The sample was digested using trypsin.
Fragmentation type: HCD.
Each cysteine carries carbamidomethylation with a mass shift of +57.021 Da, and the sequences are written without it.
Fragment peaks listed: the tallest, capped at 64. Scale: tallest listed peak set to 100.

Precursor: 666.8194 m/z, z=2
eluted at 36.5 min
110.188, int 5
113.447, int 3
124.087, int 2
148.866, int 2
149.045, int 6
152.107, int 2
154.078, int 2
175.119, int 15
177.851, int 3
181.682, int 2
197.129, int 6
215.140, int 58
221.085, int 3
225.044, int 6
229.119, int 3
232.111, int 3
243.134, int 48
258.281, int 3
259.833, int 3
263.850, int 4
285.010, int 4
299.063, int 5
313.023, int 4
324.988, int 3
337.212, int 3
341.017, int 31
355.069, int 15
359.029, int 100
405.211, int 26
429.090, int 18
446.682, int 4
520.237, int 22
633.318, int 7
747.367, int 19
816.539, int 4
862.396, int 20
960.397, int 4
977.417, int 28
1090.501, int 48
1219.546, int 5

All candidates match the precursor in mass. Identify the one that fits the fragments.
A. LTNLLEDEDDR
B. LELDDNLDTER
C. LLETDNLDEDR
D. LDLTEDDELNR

LELDDNLDTER, candidate B.

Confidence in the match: confident, 99%
Ion assignments:
215.140 → a(2)
243.134 → b(2)
1090.501 → y(9)
977.417 → y(8)
405.211 → y(3)
520.237 → y(4)
862.396 → y(7)
747.367 → y(6)
175.119 → y(1)
633.318 → y(5)
1219.546 → y(10)
960.397 → y(8)-NH3
229.119 → LD internal